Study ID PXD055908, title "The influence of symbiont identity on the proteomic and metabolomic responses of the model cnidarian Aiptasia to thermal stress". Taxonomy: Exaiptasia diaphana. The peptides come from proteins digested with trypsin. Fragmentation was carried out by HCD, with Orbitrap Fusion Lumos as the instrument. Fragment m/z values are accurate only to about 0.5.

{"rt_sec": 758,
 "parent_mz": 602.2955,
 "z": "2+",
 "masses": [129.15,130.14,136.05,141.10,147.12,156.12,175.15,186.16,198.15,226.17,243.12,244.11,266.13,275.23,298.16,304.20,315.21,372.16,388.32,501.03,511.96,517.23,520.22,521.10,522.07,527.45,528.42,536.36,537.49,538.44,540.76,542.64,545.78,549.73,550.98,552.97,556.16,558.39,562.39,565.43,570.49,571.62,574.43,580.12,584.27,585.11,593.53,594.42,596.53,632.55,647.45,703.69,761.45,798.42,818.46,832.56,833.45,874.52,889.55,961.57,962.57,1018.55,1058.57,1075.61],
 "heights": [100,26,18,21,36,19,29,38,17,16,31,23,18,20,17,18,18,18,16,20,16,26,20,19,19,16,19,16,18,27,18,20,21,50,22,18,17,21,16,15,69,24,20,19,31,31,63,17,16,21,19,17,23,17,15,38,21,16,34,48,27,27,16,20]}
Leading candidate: [Carbamidomethyl]-ANEAEDELKK
Conf.: low, 50%
Other possibilities: ANE[Carbamidomethyl]AEDELKK (very low, 10%); ANEAE[Carbamidomethyl]DELKK (very low, 5%)
Precursor neutral mass: 1202.576 Da
Ion assignments under the best match: b1 129.15; y1 147.12; b2-17 226.17; b2 243.12; y2 275.23; b3 372.16; y3 388.32; y4 517.23; y9^2 538.44; parent-18^2 593.53; y5 632.55; y6 761.45; b7-18 798.42; y7 832.56; y7 iso1 833.45; y8 961.57; y8 iso1 962.57; y9-17 1058.57; y9 1075.61